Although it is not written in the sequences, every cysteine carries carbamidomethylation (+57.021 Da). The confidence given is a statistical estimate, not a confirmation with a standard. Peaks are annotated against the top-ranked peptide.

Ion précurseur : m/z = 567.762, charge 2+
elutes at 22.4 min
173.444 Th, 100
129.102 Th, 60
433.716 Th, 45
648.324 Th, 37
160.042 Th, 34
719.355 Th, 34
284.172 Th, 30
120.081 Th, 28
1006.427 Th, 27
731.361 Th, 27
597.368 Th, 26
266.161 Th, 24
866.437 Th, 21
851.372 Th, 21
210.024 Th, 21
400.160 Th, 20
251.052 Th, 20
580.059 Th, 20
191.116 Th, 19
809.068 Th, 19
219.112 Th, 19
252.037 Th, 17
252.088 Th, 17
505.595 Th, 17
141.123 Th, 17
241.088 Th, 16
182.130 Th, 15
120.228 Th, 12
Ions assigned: 284.17 (y2+ +HK); 731.36 (y5+ +HFY); 1006.43 (y7+ +CD); 129.10 (y1-H2O+); 266.16 (y2-H2O+); 120.08 (immonium F)
Best candidate: KCDHFYHK - 90%
Modifications: only the fixed ones
Formula: C51H71N15O13S
Explained intensity: 26%
Protein: Probable threonine protease PRSS50 (Prss50, Q8BLH5)
Protein positions: 326-333
Precursor neutral mass: 1133.509 Da
Stretches of unproven order: C2-D3, H4-Y6, H7-K8

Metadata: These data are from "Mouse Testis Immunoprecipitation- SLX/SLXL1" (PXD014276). The biological material was derived from Mus musculus. The sample was digested using trypsin. MS2 fragmentation method: HCD.